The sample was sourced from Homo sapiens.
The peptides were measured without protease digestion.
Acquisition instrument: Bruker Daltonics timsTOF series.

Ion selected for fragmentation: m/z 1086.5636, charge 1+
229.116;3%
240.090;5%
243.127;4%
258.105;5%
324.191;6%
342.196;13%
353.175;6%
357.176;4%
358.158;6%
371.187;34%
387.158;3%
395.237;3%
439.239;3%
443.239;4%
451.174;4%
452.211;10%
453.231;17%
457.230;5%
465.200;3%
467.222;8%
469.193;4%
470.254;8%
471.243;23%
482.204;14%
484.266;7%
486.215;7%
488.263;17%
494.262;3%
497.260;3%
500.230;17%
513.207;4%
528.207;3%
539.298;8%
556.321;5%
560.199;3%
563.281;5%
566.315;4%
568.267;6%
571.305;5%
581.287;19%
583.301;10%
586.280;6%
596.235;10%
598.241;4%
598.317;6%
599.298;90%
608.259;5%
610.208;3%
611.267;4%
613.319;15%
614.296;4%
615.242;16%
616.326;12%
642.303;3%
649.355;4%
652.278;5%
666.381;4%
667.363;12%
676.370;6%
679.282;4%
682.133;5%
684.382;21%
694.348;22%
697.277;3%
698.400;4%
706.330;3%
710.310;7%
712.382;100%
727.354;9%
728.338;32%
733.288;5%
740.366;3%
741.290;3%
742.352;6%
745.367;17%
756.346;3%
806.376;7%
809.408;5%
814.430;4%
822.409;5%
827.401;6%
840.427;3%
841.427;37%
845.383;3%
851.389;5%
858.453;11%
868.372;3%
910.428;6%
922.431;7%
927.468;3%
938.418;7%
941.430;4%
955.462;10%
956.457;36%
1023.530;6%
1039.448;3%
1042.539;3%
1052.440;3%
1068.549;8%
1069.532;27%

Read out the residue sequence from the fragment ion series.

The precursor at m/z 1086.5636, charge 1+, has a neutral mass of 1085.556 Da.

y ladder as read from the C-terminus, with water plus a proton (19.018) as the base:
y(n) 488.263: +469.245 = a gap (residues unknown)
y(n) 616.326: +128.063 = Q
y(n) 745.367: +129.041 = E
y(n) 858.453: +113.086 = L/I
Last y ion to whole peptide (MH+): 228.11 = a mass that would fit D + L/I, or E + V, or M + P

b series from the N-terminal end, starting value H+ (1.007):
b2 229.116: +228.109 = a mass that would fit D + L/I, or E + V, or M + P
b3 342.196: +113.080 = L/I
b4 471.243: +129.047 = E
b5 599.298: +128.055 = Q
b6 712.382: +113.084 = L/I
b7 841.427: +129.045 = E
b8 955.462: +114.035 = N
From the end of the b ladder to the whole peptide (MH+, less water): 113.09 = L/I

The steps fix [228.109 Da]LEQLENL, where a mass stands for residues that they leave open. Read L as L or I.

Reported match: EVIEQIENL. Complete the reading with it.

228.109 Da is EV, whose residues add up to 228.111.
The peptide's calculated mass is 1085.560 Da.

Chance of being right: 0.99
Assigned peaks:
ion	m/z
y4	488.263
y5	616.326
y6	745.367
y7	858.453
b2	229.116
b3	342.196
b4	471.243
b5	599.298
b6	712.382
b7	841.427
b8	955.462
y3-H2O	357.176
y4-H2O	470.254
y5-H2O	598.317
y6-H2O	727.354
y6-NH3	728.338
y7-H2O	840.427
b4-H2O	453.231
b5-H2O	581.287
a5	571.305
a6	684.382
a8	927.468
precursor-H2O	1068.549
precursor-NH3	1069.532
internal-EQ	258.105
internal-IEQ-H2O	353.175
internal-IEQ	371.187
internal-IEQI	484.266
internal-EQIE	500.230